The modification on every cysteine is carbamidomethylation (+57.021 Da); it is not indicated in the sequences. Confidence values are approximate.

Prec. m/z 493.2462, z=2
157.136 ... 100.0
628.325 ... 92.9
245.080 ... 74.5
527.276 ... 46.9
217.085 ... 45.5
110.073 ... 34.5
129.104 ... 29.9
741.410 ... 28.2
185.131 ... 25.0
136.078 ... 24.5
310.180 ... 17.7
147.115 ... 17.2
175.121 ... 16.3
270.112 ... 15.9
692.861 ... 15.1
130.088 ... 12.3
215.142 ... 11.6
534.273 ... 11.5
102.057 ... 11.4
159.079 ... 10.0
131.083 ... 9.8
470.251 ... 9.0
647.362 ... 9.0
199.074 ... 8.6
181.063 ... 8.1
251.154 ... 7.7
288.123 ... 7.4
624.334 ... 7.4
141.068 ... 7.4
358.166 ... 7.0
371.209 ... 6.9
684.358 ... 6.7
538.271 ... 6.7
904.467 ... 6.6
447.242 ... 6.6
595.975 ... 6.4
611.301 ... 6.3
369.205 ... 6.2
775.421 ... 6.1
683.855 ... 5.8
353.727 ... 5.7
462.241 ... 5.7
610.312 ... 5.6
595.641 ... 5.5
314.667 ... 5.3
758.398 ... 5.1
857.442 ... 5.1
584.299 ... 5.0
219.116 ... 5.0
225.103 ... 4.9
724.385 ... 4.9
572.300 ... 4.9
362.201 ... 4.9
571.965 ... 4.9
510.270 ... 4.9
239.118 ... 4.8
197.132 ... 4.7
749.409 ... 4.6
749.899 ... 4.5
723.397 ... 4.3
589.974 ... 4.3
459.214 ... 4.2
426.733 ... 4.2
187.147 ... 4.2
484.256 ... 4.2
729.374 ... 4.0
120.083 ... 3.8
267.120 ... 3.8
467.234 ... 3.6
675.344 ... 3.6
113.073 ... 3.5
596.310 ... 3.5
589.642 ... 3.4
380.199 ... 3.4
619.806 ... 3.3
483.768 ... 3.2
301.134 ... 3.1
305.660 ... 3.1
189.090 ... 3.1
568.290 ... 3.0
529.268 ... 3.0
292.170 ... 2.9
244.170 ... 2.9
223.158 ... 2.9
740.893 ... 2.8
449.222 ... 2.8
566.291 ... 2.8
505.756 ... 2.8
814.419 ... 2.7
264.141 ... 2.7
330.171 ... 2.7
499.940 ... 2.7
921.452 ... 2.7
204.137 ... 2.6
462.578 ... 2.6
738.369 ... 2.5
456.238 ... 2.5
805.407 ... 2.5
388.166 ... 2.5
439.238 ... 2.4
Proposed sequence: DEITGTGHR [very high, 99%]
PTMs: none
Mass error: +15.6 ppm
Matched intensity: 46%
Bond coverage: 6 of 8
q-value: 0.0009
Taxon: Brochothrix thermosphacta
Neutral mass: 984.478 Da
Stretches of unproven order: D1-E2, G7-H8
Peak identities: y1 at 175.121; y3 at 369.205; y4 at 470.251; y5 at 527.276; y5 2+ at 264.141; y6 at 628.325; y6 2+ at 314.667; y7 at 741.410; y7 2+ at 371.209; b2 at 245.080; b3 at 358.166; b4 at 459.214; y6-H2O at 610.312; y6-NH3 at 611.301; y6-H2O 2+ at 305.660; y7-H2O at 723.397; y7-NH3 at 724.385; y7-H2O 2+ at 362.201; a2 at 217.085; a3 at 330.171; internal-TG-CO at 131.083; internal-TG-H2O at 141.068; internal-TG at 159.079; internal-IT-CO at 187.147; internal-IT-H2O at 197.132; internal-IT at 215.142; E immonium at 102.057; H immonium at 110.073

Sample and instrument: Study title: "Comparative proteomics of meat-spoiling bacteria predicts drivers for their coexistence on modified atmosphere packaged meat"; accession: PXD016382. Sample details: material: bacterial cells; medium: meat simulation medium; time: exponential growth phase. The digesting enzyme was trypsin. How were the spectra acquired? On Q Exactive HF-X, using HCD.